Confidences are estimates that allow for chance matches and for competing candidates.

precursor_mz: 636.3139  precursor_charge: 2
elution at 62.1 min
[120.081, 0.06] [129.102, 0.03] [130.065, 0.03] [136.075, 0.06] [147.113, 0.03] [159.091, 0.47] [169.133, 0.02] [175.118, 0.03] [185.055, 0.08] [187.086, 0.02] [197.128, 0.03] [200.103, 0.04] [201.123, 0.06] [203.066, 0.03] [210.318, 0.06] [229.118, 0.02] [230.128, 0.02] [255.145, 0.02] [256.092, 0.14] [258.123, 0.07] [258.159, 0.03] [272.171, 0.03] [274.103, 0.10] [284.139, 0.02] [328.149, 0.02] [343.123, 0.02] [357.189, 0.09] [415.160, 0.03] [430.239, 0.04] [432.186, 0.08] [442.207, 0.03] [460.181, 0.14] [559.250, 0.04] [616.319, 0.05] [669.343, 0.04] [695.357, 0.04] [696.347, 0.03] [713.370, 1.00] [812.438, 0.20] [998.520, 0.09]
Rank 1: DSAWVPWGTPR - 99%
Elemental formula: C59H82N16O16 | Precursor mass error: +3.0 ppm | Matched intensity: 84% | Bond coverage: 8 of 10 | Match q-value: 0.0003 | Observed mass: 1270.613 Da | Order not fixed by the main ion series: D1-S2, G8-T9
Annotation: 175.118 = y1; 272.171 = y2; 430.239 = y4; 616.319 = y5; 713.370 = y6; 357.189 = y6 2+; 812.438 = y7; 998.520 = y8; 203.066 = b2; 274.103 = b3; 460.181 = b4; 559.250 = b5; 255.145 = y2-NH3; 695.357 = y6-H2O; 696.347 = y6-NH3; 185.055 = b2-H2O; 256.092 = b3-H2O; 432.186 = a4; 169.133 = VP-CO internal; 197.128 = VP internal; 230.128 = AW-CO internal; 258.123 = AW internal; 284.139 = PW internal; 442.207 = PWGT internal; 159.091 = immonium W

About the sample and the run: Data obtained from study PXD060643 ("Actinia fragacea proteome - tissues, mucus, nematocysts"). Species sampled: Actinia fragacea. Sample details: material: nematocysts; extract: SDT buffer protein extract, trypsin digest. The protease here was trypsin. Spectra were acquired on Q Exactive HF.